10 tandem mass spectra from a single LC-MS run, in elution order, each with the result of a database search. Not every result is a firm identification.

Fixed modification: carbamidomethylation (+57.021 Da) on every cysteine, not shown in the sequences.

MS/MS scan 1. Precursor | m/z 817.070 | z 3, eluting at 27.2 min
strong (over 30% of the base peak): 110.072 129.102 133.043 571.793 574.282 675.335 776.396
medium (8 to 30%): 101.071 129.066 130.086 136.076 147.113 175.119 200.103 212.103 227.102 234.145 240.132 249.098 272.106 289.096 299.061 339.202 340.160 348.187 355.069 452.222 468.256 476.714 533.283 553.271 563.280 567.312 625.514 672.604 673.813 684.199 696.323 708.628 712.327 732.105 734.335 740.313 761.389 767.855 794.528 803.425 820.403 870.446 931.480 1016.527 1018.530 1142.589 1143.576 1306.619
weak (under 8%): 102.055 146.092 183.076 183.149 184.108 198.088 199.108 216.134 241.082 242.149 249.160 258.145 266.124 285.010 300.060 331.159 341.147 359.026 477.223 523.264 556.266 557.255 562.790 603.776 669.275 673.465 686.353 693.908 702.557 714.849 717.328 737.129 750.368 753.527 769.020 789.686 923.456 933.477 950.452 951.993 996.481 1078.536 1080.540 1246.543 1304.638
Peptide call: AGCSGLGHPIQLDPNQKTPENSK picked at isotope +1, fairly confident, 90%
Modified residues: only the fixed ones
Measured neutral mass: 2448.188 Da (M+1 peak)
Order not fixed by the main ion series: A1-G2, S4-L6, G7-H8, P9-I10, Q11-D13, P19-E20
Explained peaks:
| m/z | ion |
|---|---|
| 147.113 | y1 |
| 234.145 | y2 |
| 348.187 | y3 |
| 574.282 | y5 |
| 675.335 | y6 |
| 803.425 | y7 |
| 931.480 | y8 |
| 523.264 | y9(2+) |
| 1142.589 | y10 |
| 571.793 | y10(2+) |
| 951.993 | y17(2+) |
| 129.066 | b2 |
| 289.096 | b3 |
| 740.313 | b8 |
| 950.452 | b10 |
| 1306.619 | b13 |
| 129.102 | y1-H2O |
| 130.086 | y1-NH3 |
| 216.134 | y2-H2O |
| 331.159 | y3-NH3 |
| 557.255 | y5-NH3 |
| 562.790 | y10-H2O(2+) |
| 563.280 | y10-NH3(2+) |
| 101.071 | a2 |
| 240.132 | internal-SGL-H2O |
| 258.145 | internal-SGL |
| 339.202 | internal-PIQ |
| 340.160 | internal-PNQ |
| 341.147 | internal-PEN |
| 468.256 | internal-PNQK |
| 567.312 | internal-PIQLD |
| 102.055 | imm. E |
| 110.072 | imm. H |
| 133.043 | imm. C(cam) |

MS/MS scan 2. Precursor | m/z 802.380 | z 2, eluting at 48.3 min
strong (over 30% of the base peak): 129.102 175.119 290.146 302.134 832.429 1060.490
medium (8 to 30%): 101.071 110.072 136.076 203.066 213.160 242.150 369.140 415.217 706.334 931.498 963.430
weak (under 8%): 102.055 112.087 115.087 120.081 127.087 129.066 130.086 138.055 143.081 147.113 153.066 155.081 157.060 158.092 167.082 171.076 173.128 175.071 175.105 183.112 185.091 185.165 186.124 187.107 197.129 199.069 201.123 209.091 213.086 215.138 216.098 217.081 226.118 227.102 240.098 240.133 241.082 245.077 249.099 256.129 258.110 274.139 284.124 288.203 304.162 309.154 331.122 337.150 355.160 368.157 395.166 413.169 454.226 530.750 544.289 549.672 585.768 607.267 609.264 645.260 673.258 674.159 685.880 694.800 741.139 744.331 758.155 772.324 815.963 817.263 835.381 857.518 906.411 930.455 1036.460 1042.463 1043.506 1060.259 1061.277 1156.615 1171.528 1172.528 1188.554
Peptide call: SDVLQPGAEVTTDDR picked at isotope +1, leaning, 80%; or SDVLQ[Deamidated]PGAEVTTDDR, doubtful, 10%
The 1 Da shift has two readings: isotope or deamidation.
Measured neutral mass: 1602.745 Da (M+1 peak)
Explained peaks (best match):
| m/z | ion |
|---|---|
| 175.119 | y1 |
| 290.146 | y2 |
| 607.267 | y5 |
| 706.334 | y6 |
| 835.381 | y7 |
| 906.411 | y8 |
| 963.430 | y9 |
| 1060.490 | y10 |
| 530.750 | y10(2+) |
| 1188.554 | y11 |
| 203.066 | b2 |
| 302.134 | b3 |
| 415.217 | b4 |
| 158.092 | y1-NH3 |
| 1171.528 | y11-NH3 |
| 585.768 | y11-H2O(2+) |
| 284.124 | b3-H2O |
| 175.071 | a2 |
| 274.139 | a3 |
| 127.087 | internal-PG-CO |
| 129.066 | internal-GA |
| 155.081 | internal-PG |
| 173.128 | internal-VT-CO |
| 183.112 | internal-VT-H2O |
| 185.165 | internal-VL-CO |
| 199.069 | internal-TD-H2O |
| 201.123 | internal-VT |
| 213.160 | internal-VL |
| 217.081 | internal-TD |
| 226.118 | internal-QP |
| 240.098 | internal-GAE-H2O |
| 242.150 | internal-LQ |
| 258.110 | internal-GAE |
| 355.160 | internal-PGAE |
| 454.226 | internal-PGAEV |
| 101.071 | imm. Q |
| 102.055 | imm. E |
| 112.087 | imm. R-NH3 |
| 1172.528 | y11-NH3 M+1 |

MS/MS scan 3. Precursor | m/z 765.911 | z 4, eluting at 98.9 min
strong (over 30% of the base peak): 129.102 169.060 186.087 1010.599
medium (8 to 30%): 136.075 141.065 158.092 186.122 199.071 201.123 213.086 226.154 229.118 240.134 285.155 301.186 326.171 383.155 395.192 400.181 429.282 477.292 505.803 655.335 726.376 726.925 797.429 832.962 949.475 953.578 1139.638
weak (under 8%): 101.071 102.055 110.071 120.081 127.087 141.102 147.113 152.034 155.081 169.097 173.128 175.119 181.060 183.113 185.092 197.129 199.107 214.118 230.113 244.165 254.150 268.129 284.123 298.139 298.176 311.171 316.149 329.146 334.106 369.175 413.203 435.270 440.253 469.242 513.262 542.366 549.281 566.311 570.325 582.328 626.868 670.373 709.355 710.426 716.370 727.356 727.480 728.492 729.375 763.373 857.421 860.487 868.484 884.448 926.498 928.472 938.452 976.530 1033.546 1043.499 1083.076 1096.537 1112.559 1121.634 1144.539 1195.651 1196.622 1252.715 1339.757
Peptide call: ANVDISAPKVDTNAPDLSLEGPEGKLKGPK, confident, 99%
Modified residues: none
Measured neutral mass: 3059.615 Da
Order not fixed by the main ion series: A1-N2, S6-A7, P8-K9, D11-N13, P15-D16, P22-E23, G24-K25
Explained peaks:
| m/z | ion |
|---|---|
| 147.113 | y1 |
| 244.165 | y2 |
| 301.186 | y3 |
| 429.282 | y4 |
| 542.366 | y5 |
| 727.480 | y7 |
| 953.578 | y9 |
| 477.292 | y9(2+) |
| 1010.599 | y10 |
| 505.803 | y10(2+) |
| 1139.638 | y11 |
| 570.325 | y11(2+) |
| 1252.715 | y12 |
| 626.868 | y12(2+) |
| 1339.757 | y13 |
| 726.925 | y14(2+) |
| 832.962 | y16(2+) |
| 868.484 | y17(2+) |
| 1033.546 | y20(2+) |
| 1083.076 | y21(2+) |
| 1195.651 | y23(2+) |
| 797.429 | y23(3+) |
| 186.087 | b2 |
| 285.155 | b3 |
| 400.181 | b4 |
| 513.262 | b5 |
| 129.102 | y1-H2O |
| 226.154 | y2-H2O |
| 1121.634 | y11-H2O |
| 169.060 | b2-NH3 |
| 268.129 | b3-NH3 |
| 383.155 | b4-NH3 |
| 158.092 | a2 |
| 127.087 | internal-GP-CO |
| 141.102 | internal-AP-CO |
| 155.081 | internal-GP |
| 169.097 | internal-AP |
| 173.128 | internal-IS-CO |
| 183.113 | internal-IS-H2O |
| 185.092 | internal-PD-CO |
| 186.122 | internal-GK |
| 201.123 | internal-IS |
| 213.086 | internal-PD |
| 214.118 | internal-NV |
| 229.118 | internal-DI |
| 284.123 | internal-APD |
| 298.139 | internal-DIS-H2O |
| 316.149 | internal-DIS |
| 326.171 | internal-PDL |
| 329.146 | internal-NVD |
| 413.203 | internal-PDLS |
| 440.253 | internal-PKVD |
| 102.055 | imm. E |

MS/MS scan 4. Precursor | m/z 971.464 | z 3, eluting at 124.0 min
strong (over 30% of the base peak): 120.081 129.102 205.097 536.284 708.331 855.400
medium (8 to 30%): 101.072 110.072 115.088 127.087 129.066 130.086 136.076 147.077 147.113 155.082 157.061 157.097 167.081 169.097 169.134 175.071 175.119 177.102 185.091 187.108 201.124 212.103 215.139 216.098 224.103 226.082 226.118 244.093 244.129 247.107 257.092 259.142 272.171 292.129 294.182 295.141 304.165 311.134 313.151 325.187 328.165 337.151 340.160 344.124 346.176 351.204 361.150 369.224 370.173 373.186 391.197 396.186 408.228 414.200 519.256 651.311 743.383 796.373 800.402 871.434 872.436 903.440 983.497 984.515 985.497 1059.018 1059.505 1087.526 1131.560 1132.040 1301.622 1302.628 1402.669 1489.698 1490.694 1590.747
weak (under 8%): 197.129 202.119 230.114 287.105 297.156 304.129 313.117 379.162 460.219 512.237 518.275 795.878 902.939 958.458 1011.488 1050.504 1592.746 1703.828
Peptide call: FGVSSSSSGPSQTLTSTGNFKFGDQGGFK, confident, 99%
Modified residues: none
Measured neutral mass: 2911.370 Da
Order not fixed by the main ion series: F1-G2, P10-Q12, G18-F20
Explained peaks:
| m/z | ion |
|---|---|
| 147.113 | y1 |
| 294.182 | y2 |
| 351.204 | y3 |
| 408.228 | y4 |
| 536.284 | y5 |
| 651.311 | y6 |
| 708.331 | y7 |
| 855.400 | y8 |
| 983.497 | y9 |
| 1301.622 | y12 |
| 1402.669 | y13 |
| 1489.698 | y14 |
| 1590.747 | y15 |
| 795.878 | y15(2+) |
| 1703.828 | y16 |
| 902.939 | y17(2+) |
| 1059.018 | y20(2+) |
| 1087.526 | y21(2+) |
| 205.097 | b2 |
| 304.165 | b3 |
| 391.197 | b4 |
| 129.102 | y1-H2O |
| 130.086 | y1-NH3 |
| 519.256 | y5-NH3 |
| 958.458 | y18-NH3(2+) |
| 1050.504 | y20-NH3(2+) |
| 373.186 | b4-H2O |
| 460.219 | b5-H2O |
| 177.102 | a2 |
| 226.118 | internal-GVS-H2O |
| 244.129 | internal-GVS |
| 295.141 | internal-PSQ-H2O |
| 313.151 | internal-PSQ |
| 370.173 | internal-GPSQ |
| 414.200 | internal-PSQT |
| 101.072 | imm. Q |
| 120.081 | imm. F |
| 903.440 | y17(2+) M+1 |
| 1302.628 | y12 M+1 |
| 1490.694 | y14 M+1 |

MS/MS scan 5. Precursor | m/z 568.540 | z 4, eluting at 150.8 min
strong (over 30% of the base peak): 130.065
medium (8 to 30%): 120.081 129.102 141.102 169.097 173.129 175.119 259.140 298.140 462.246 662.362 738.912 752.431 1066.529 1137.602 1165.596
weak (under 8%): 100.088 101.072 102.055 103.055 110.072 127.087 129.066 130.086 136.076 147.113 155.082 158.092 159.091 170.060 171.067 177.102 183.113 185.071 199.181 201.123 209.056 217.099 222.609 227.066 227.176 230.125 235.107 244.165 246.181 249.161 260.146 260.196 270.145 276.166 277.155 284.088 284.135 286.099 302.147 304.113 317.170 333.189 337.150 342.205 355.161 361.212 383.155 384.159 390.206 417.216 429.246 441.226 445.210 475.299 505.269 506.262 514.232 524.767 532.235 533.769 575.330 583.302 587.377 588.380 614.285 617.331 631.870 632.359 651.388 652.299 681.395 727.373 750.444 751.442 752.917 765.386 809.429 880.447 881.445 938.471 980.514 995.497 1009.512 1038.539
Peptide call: AGGPGLERAEAGVPAEFSIWTR, fairly confident, 90%
Modified residues: none
Measured neutral mass: 2270.131 Da
Order not fixed by the main ion series: A1-G2, G3-A9, P14-F17
Explained peaks:
| m/z | ion |
|---|---|
| 175.119 | y1 |
| 276.166 | y2 |
| 462.246 | y3 |
| 575.330 | y4 |
| 662.362 | y5 |
| 129.066 | b2 |
| 809.429 | b9 |
| 938.471 | b10 |
| 1009.512 | b11 |
| 1066.529 | b12 |
| 533.769 | b12(2+) |
| 1165.596 | b13 |
| 583.302 | b13(2+) |
| 259.140 | y2-NH3 |
| 524.767 | b12-H2O(2+) |
| 101.072 | a2 |
| 158.092 | a3 |
| 1038.539 | a12 |
| 1137.602 | a13 |
| 298.140 | internal-PAE |
| 445.210 | internal-PAEF |
| 102.055 | imm. E |
| 120.081 | imm. F |
| 159.091 | imm. W |

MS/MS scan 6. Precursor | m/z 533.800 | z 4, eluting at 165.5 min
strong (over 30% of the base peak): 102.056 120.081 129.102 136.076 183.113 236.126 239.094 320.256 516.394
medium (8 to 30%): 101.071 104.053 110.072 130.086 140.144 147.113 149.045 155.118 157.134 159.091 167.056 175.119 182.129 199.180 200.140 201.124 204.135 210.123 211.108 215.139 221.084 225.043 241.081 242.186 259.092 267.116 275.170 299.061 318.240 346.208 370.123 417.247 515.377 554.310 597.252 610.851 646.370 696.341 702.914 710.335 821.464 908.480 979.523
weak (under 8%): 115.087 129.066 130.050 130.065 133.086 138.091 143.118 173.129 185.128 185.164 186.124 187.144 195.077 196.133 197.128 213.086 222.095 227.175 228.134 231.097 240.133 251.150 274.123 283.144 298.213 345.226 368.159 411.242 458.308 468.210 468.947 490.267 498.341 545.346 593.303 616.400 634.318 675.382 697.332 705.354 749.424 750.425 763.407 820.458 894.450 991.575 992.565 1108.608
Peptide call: QVEEEILALKASFEKAAAGK, fairly confident, 90%
Modified residues: none
Measured neutral mass: 2131.171 Da
Order not fixed by the main ion series: Q1-V2, E3-I6, F13-E14
Explained peaks:
| m/z | ion |
|---|---|
| 147.113 | y1 |
| 204.135 | y2 |
| 275.170 | y3 |
| 138.091 | y3(2+) |
| 346.208 | y4 |
| 417.247 | y5 |
| 545.346 | y6 |
| 821.464 | y8 |
| 908.480 | y9 |
| 979.523 | y10 |
| 490.267 | y10(2+) |
| 554.310 | y11(2+) |
| 610.851 | y12(2+) |
| 646.370 | y13(2+) |
| 702.914 | y14(2+) |
| 468.947 | y14(3+) |
| 228.134 | b2 |
| 129.102 | y1-H2O |
| 130.086 | y1-NH3 |
| 186.124 | y2-H2O |
| 210.123 | b2-H2O |
| 211.108 | b2-NH3 |
| 468.210 | b4-H2O |
| 597.252 | b5-H2O |
| 710.335 | b6-H2O |
| 894.450 | b8-H2O |
| 101.071 | a1 |
| 200.140 | a2 |
| 298.213 | internal-ILA |
| 102.056 | imm. E |
| 120.081 | imm. F |

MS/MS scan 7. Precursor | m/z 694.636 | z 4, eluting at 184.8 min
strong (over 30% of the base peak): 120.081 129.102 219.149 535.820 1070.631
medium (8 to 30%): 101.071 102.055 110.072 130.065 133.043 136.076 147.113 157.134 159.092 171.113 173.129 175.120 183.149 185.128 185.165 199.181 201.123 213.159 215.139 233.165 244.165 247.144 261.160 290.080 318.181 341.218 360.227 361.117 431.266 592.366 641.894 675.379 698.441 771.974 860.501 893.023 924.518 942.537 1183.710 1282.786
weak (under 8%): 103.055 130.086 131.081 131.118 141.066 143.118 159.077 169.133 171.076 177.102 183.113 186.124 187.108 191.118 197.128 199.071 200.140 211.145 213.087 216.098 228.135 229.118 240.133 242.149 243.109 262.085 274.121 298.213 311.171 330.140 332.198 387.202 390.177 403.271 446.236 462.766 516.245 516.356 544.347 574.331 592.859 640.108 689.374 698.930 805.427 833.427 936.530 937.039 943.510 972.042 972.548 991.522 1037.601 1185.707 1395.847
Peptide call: FVALICEASGGGAFLVLPLGKTGRVDK, confident, 99%
Modified residues: only the fixed ones
Measured neutral mass: 2774.515 Da
Order not fixed by the main ion series: F1-V2, C6-E7, G10-A13, P18-L19, G20-K21, G23-D26
Explained peaks:
| m/z | ion |
|---|---|
| 147.113 | y1 |
| 574.331 | y5 |
| 675.379 | y6 |
| 860.501 | y8 |
| 1070.631 | y10 |
| 535.820 | y10(2+) |
| 1183.710 | y11 |
| 592.366 | y11(2+) |
| 1282.786 | y12 |
| 641.894 | y12(2+) |
| 1395.847 | y13 |
| 698.441 | y13(2+) |
| 771.974 | y14(2+) |
| 893.023 | y18(2+) |
| 936.530 | y19(2+) |
| 247.144 | b2 |
| 318.181 | b3 |
| 431.266 | b4 |
| 544.347 | b5 |
| 833.427 | b7 |
| 129.102 | y1-H2O |
| 130.086 | y1-NH3 |
| 219.149 | a2 |
| 403.271 | a4 |
| 516.356 | a5 |
| 805.427 | a7 |
| 131.081 | internal-AS-CO |
| 141.066 | internal-AS-H2O |
| 143.118 | internal-VA-CO |
| 157.134 | internal-AL-CO |
| 159.077 | internal-AS |
| 171.113 | internal-VA |
| 183.149 | internal-LP-CO |
| 185.128 | internal-AL |
| 185.165 | internal-LV-CO |
| 186.124 | internal-GK |
| 211.145 | internal-LP |
| 213.159 | internal-LV |
| 216.098 | internal-ASG |
| 233.165 | internal-FL-CO |
| 243.109 | internal-GGGA |
| 261.160 | internal-FL |
| 262.085 | internal-CE-CO |
| 274.121 | internal-IC |
| 290.080 | internal-CE |
| 298.213 | internal-ALI |
| 332.198 | internal-AFL |
| 360.227 | internal-FLV |
| 361.117 | internal-CEA |
| 516.245 | internal-LICE |
| 102.055 | imm. E |
| 120.081 | imm. F |
| 133.043 | imm. C(cam) |
| 937.039 | y19(2+) M+1 |

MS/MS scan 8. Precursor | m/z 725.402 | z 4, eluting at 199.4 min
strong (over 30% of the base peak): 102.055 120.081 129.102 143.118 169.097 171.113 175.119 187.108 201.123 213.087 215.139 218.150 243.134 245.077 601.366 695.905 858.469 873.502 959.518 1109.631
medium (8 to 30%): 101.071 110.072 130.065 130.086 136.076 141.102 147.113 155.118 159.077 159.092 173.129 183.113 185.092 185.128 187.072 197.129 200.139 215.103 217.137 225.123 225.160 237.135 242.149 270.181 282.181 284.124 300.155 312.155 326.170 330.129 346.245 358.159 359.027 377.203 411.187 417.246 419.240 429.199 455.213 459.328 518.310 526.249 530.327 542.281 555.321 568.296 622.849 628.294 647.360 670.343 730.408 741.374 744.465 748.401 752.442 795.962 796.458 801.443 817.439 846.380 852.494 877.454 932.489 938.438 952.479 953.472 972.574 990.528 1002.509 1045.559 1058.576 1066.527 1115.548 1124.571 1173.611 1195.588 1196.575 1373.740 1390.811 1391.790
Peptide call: LEGELQAPDLELSLPAIHVEGLDIKAK, confident, 99%
Modified residues: none
Measured neutral mass: 2897.579 Da
Order not fixed by the main ion series: L1-E2, P8-D9, P15-I17, G21-D23
Explained peaks:
| m/z | ion |
|---|---|
| 147.113 | y1 |
| 218.150 | y2 |
| 346.245 | y3 |
| 459.328 | y4 |
| 744.465 | y7 |
| 873.502 | y8 |
| 972.574 | y9 |
| 1109.631 | y10 |
| 555.321 | y10(2+) |
| 1390.811 | y13 |
| 695.905 | y13(2+) |
| 752.442 | y14(2+) |
| 795.962 | y15(2+) |
| 852.494 | y16(2+) |
| 243.134 | b2 |
| 300.155 | b3 |
| 429.199 | b4 |
| 542.281 | b5 |
| 670.343 | b6 |
| 741.374 | b7 |
| 953.472 | b9 |
| 1066.527 | b10 |
| 1195.588 | b11 |
| 129.102 | y1-H2O |
| 130.086 | y1-NH3 |
| 200.139 | y2-H2O |
| 201.123 | y2-NH3 |
| 225.123 | b2-H2O |
| 411.187 | b4-H2O |
| 215.139 | a2 |
| 282.181 | internal-LPA |
| 284.124 | internal-APD |
| 326.170 | internal-PDL |
| 358.159 | internal-DLE |
| 419.240 | internal-PAIH |
| 455.213 | internal-PDLE |
| 518.310 | internal-PAIHV |
| 568.296 | internal-PDLEL |
| 101.071 | imm. Q |
| 102.055 | imm. E |
| 110.072 | imm. H |
| 796.458 | y15(2+) M+1 |
Apparently also in the isolation window: GLVSSDELAKDVTGAEALLER (3+, m/z 725.05): b2 171.113, y1 175.119, b3 270.181, y3 417.246, y4 530.327, y5 601.366, y6 730.408, y7 801.443, y8 858.469, y9 959.518, y10 1058.576, y11 1173.611

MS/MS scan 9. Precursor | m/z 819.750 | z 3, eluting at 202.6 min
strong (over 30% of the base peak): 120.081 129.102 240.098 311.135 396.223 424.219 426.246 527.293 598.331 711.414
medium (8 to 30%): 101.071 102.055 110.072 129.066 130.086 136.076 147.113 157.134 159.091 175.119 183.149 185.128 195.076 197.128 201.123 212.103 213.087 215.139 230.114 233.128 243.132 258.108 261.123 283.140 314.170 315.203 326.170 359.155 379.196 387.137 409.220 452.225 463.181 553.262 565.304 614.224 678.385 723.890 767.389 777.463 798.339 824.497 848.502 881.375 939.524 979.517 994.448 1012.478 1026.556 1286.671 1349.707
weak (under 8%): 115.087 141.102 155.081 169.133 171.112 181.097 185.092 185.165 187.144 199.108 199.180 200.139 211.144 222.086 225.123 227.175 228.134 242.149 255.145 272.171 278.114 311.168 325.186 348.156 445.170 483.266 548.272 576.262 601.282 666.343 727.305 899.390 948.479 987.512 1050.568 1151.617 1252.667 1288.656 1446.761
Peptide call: QQAIELTQEEPYSDIIATPGPR picked at isotope +1, leaning, 70%; or Q[Deamidated]QAIELTQEEPYSDIIATPGPR, doubtful, 20%
Measured neutral mass: 2456.228 Da (M+1 peak)
Explained peaks (best match):
| m/z | ion |
|---|---|
| 175.119 | y1 |
| 272.171 | y2 |
| 426.246 | y4 |
| 527.293 | y5 |
| 598.331 | y6 |
| 711.414 | y7 |
| 824.497 | y8 |
| 939.524 | y9 |
| 1026.556 | y10 |
| 1286.671 | y12 |
| 255.145 | y2-NH3 |
| 409.220 | y4-NH3 |
| 240.098 | b2-NH3 |
| 311.135 | b3-NH3 |
| 424.219 | b4-NH3 |
| 553.262 | b5-NH3 |
| 666.343 | b6-NH3 |
| 767.389 | b7-NH3 |
| 101.071 | a1 |
| 155.081 | internal-PG |
| 157.134 | internal-AI-CO |
| 171.112 | internal-TP-CO |
| 181.097 | internal-TP-H2O |
| 185.128 | internal-AI |
| 187.144 | internal-LT-CO |
| 197.128 | internal-LT-H2O |
| 199.108 | internal-TP |
| 199.180 | internal-II-CO |
| 212.103 | internal-TQ-H2O |
| 215.139 | internal-LT |
| 225.123 | internal-IE-H2O |
| 227.175 | internal-II |
| 230.114 | internal-TQ |
| 233.128 | internal-PY-CO |
| 243.132 | internal-IE |
| 258.108 | internal-QE |
| 261.123 | internal-PY |
| 314.170 | internal-AIE |
| 348.156 | internal-PYS |
| 359.155 | internal-TQE |
| 463.181 | internal-PYSD |
| 576.262 | internal-PYSDI |
| 102.055 | imm. E |
| 136.076 | imm. Y |

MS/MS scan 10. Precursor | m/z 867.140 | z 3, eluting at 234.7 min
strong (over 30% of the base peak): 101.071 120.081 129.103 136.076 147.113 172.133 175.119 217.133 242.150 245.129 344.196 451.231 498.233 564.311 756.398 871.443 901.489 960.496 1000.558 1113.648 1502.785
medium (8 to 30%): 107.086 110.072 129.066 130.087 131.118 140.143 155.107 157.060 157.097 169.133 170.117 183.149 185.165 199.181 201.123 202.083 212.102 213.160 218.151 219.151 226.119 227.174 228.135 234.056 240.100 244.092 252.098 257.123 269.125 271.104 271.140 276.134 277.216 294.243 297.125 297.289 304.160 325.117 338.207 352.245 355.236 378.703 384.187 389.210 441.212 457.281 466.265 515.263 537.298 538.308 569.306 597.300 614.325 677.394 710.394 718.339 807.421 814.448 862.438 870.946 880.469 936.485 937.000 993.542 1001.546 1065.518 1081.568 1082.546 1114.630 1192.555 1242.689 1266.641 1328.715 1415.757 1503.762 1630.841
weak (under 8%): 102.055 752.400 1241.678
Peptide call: VGNPFVLLQQSSSQLVSHLLFER picked at isotope +1, fairly confident, 85%; or another sequence or form, doubtful, 15%
Modified residues: none
Measured neutral mass: 2598.398 Da (M+1 peak)
Order not fixed by the main ion series: V1-G2, P4-F5, L8-Q9
Explained peaks:
| m/z | ion |
|---|---|
| 175.119 | y1 |
| 304.160 | y2 |
| 451.231 | y3 |
| 226.119 | y3(2+) |
| 564.311 | y4 |
| 677.394 | y5 |
| 814.448 | y6 |
| 901.489 | y7 |
| 1000.558 | y8 |
| 1113.648 | y9 |
| 1241.678 | y10 |
| 1328.715 | y11 |
| 1415.757 | y12 |
| 1502.785 | y13 |
| 1630.841 | y14 |
| 936.485 | y16(2+) |
| 157.097 | b2 |
| 271.140 | b3 |
| 515.263 | b5 |
| 614.325 | b6 |
| 807.421 | y14-NH3(2+) |
| 870.946 | y15-H2O(2+) |
| 871.443 | y15-NH3(2+) |
| 498.233 | b5-NH3 |
| 597.300 | b6-NH3 |
| 710.394 | b7-NH3 |
| 129.103 | a2 |
| 269.125 | internal-GNP |
| 344.196 | internal-PFV |
| 457.281 | internal-PFVL |
| 101.071 | imm. Q |
| 102.055 | imm. E |
| 110.072 | imm. H |
| 120.081 | imm. F |
| 1242.689 | y10 M+1 |

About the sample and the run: The origin of the sample is Homo sapiens. Sample conditions: material: peripheral blood mononuclear cells; treatment: untreated control; extract: nuclear proteins; method: Q Exactive LC-MS/MS. Enzymatic digestion was performed using trypsin. Peptides were fragmented with HCD.